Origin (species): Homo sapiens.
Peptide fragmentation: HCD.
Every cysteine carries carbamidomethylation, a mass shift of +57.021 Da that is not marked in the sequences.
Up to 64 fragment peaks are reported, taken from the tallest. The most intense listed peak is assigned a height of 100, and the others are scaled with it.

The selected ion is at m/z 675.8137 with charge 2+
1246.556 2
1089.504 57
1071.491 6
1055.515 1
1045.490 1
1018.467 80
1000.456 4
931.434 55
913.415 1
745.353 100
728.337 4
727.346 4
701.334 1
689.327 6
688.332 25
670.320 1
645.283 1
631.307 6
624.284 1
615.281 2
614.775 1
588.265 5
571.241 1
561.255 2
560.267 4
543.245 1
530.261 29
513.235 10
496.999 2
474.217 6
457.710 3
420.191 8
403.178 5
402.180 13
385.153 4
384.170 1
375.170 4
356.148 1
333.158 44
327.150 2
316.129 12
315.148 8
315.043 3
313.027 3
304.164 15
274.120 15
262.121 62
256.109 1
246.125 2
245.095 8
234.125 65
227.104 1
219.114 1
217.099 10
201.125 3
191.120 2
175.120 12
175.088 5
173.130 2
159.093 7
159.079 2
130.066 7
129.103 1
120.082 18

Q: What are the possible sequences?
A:
1. NFASWGGTPEER: 99%

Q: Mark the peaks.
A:
120.082	imm F
159.079	int(AS)
159.093	imm W
175.120	y1
191.120	int(FA-CO)
219.114	int(FA)
227.104	int(PE)
234.125	a2
245.095	b2-NH3
246.125	int(SW-CO)
256.109	int(SW-H2O)
262.121	b2
274.120	int(SW)
304.164	y2
315.148	b3-H2O
316.129	b3-NH3
333.158	b3
356.148	int(PEE)
402.180	b4-H2O
420.191	b4
457.710	y8-NH3²⁺
513.235	y4-NH3
530.261	y4
588.265	b5-H2O
631.307	y5
645.283	b6-H2O
670.320	y6-H2O
688.332	y6
727.346	y7-H2O
745.353	y7
913.415	y8-H2O
931.434	y8
1000.456	y9-H2O
1018.467	y9
1071.491	y10-H2O
1089.504	y10